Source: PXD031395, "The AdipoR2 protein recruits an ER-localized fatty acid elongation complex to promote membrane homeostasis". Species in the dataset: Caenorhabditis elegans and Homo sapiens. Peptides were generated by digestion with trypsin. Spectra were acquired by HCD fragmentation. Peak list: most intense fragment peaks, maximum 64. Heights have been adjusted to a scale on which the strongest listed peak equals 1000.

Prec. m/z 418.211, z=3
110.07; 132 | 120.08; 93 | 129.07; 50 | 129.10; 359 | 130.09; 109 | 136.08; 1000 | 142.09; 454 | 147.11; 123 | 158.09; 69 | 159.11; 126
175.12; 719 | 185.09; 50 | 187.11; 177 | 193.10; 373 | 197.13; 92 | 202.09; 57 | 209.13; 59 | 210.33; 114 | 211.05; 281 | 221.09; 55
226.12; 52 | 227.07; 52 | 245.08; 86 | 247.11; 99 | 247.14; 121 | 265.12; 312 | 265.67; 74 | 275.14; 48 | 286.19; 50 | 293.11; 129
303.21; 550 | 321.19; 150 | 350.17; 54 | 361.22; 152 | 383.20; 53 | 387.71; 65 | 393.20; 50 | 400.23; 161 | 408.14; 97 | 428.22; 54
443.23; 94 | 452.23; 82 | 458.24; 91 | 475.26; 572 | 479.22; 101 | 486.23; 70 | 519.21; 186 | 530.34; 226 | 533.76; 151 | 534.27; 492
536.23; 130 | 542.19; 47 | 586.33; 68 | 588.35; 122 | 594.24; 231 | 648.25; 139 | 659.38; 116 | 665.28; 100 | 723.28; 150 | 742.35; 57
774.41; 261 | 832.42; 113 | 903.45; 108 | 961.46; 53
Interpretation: K(+58.01)YEDEINKR - 75%
Neutral mass: 1251.611 Da
Interpreted peaks: 136.08: immonium Y; 175.12: y1; 303.21: y2; 265.12: internal YE-CO; 774.41: y6; 594.24: b4; 530.34: y4; 400.23: y3-NH3; 533.76: y8(2+); 321.19: y5-H2O(2+); 723.28: b5; 293.11: internal YE; 159.11: a1; 659.38: y5; 903.45: y7; 479.22: b3; 408.14: internal YED; 443.23: y7-H2O(2+); 245.08: internal ED; 452.23: y7(2+); 265.67: y4(2+); 158.09: y1-NH3; 387.71: y6(2+); 209.13: y3(2+); 350.17: b2; 227.07: internal ED-H2O; 286.19: y2-NH3